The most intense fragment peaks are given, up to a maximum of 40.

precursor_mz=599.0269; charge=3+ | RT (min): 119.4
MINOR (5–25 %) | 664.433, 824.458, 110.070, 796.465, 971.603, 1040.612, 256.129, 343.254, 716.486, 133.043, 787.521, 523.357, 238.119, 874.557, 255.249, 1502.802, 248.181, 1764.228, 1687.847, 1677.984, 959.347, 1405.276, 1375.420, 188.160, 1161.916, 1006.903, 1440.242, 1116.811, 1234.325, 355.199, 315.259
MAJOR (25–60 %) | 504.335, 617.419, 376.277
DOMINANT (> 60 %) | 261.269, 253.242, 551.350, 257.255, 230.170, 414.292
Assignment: (+229.16)-LAHLC(+57.02)PSAVLQK(+229.16) (confidence 0.99)
Chemical formula: C75[13C]8H141N19[15N]2O20S
Share of listed intensity explained: 57%
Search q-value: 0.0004
Ions assigned: {"y1": 376.277, "y2": 504.335, "y3": 617.419, "y4": 716.486, "y5": 787.521, "y6": 874.557, "y7": 971.603, "b1": 343.254, "b2": 414.292, "b3": 551.350, "b4": 664.433, "b5": 824.458, "a1": 315.259, "a3": 523.357, "a5": 796.465, "internal-PSA-H2O": 238.119, "internal-PSA": 256.129, "internal-PSAV": 355.199, "Imm-H": 110.070, "Imm-C(cam)": 133.043, "cleaved tag": 230.170}

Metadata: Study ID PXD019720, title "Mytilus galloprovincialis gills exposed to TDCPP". Sample source (organism): Mytilus galloprovincialis. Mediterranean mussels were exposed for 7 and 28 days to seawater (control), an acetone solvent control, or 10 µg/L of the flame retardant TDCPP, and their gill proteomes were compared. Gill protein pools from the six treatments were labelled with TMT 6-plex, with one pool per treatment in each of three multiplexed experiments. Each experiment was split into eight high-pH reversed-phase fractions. Cleaved with trypsin. Instrument used: LTQ Orbitrap Elite.